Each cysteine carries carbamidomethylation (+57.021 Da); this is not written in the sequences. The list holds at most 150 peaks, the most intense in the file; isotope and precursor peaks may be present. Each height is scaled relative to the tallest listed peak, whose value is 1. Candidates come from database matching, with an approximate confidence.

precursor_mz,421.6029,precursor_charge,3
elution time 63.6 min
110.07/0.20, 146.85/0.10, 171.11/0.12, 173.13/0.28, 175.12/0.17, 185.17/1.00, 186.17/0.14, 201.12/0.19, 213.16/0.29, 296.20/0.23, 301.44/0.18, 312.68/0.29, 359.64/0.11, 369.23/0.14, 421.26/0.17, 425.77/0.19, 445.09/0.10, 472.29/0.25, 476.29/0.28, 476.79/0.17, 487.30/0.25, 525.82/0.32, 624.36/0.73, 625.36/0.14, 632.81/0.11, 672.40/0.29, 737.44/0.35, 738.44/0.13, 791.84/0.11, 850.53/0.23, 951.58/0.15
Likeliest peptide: VLVTLLHALQR (secure, 99%)
Calculated mass: 1261.7870 Da
Matched intensity: 74%
Bond coverage: 7 of 10
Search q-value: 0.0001
Protein: Acat2 protein (acat2, Q7ZU18)
Residues: 360-370
Protein's organism: Danio rerio
Observed mass: 1261.787 Da
Fragment assignments:
y1 175.12
y4 487.30
y5 624.36
y5++ 312.68
y6 737.44
y6++ 369.23
y7 850.53
y7++ 425.77
y8 951.58
y8++ 476.29
y9++ 525.82
b2 213.16
a2 185.17
internal VT-CO 173.13
internal VT 201.12
immonium H 110.07
a2 iso1 186.17
y5 iso1 625.36
y6 iso1 738.44

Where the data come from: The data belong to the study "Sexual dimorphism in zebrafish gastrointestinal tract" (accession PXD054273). The sample originates from Danio rerio. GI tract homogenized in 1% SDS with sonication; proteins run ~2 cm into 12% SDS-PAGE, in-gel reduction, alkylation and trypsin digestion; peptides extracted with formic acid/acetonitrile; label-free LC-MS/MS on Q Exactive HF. Recorded for this sample: material: gastrointestinal tract. The digesting enzyme was trypsin. Tandem mass spectra were obtained on Q Exactive HF by means of HCD fragmentation.